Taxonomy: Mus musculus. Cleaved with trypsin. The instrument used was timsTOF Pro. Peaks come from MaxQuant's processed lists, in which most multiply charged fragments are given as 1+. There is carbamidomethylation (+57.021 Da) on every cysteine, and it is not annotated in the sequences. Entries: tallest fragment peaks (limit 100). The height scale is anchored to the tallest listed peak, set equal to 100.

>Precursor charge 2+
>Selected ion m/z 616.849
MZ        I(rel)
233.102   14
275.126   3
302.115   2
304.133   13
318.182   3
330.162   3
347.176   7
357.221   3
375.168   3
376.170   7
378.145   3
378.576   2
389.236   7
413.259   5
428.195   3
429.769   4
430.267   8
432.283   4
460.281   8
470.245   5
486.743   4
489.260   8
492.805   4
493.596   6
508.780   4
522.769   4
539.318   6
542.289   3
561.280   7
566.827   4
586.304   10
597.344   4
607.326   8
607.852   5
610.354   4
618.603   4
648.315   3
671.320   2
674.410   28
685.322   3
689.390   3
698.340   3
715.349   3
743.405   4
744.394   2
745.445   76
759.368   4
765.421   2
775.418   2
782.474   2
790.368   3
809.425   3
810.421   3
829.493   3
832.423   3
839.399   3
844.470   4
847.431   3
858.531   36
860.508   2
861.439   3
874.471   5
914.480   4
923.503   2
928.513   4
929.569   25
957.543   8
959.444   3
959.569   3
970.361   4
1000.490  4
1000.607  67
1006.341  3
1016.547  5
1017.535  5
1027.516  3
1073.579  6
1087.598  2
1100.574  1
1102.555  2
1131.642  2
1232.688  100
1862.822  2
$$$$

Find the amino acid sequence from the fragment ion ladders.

The neutral mass calculated from the precursor m/z 616.849 and charge 2+ is 1231.683 Da.

The y ladder begins at 19.018 (water plus a proton) and is read from the C-terminus:
y? 389.236: +370.218 = residues left unassigned
y? 460.281: +71.045 = A
y? 674.410: +214.129 = a gap that may be L/I + T (this step gives no order)
y? 745.445: +71.035 = A
y? 858.531: +113.086 = L/I
y? 929.569: +71.038 = A
y? 1000.607: +71.038 = A
y? 1131.642: +131.035 = M
Final y -> MH+: 101.05 = T

Take a proton (1.007) as the start and read the b series from the N-terminus:
b? 304.133: +303.126 = a gap that may be M(+15.99) + R (this step gives no order)
b? 375.168: +71.035 = A
b? 844.470: +469.302 = residues left unassigned
b? 957.543: +113.073 = L/I
MH+ minus water minus the last b ion: 257.14 = a gap that may be E + K, or R + T (this step gives no order)

Result: TMAALA[214.129]AL[257.14], incomplete where a mass is shown. L is written for L/I.

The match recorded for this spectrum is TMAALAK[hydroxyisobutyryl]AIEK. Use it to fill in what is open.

214.129 = K[hydroxyisobutyryl] (calculated 214.132)
257.14 = EK (calculated 257.138)
Total: 1231.685 Da calculated, 1231.683 Da from the precursor.

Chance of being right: 90%
What each peak is: 389.236 [y(3)]; 460.281 [y(4)]; 674.410 [y(5)]; 745.445 [y(6)]; 858.531 [y(7)]; 429.769 [y(7)++]; 929.569 [y(8)]; 1000.607 [y(9)]; 1131.642 [y(10)]; 304.133 [b(3)]; 375.168 [b(4)]; 844.470 [b(8)]; 957.543 [b(9)]; 470.245 [b(5)-H2O]; 347.176 [a(4)]; 607.852 [prec-H2O++]; 1232.688 [prec]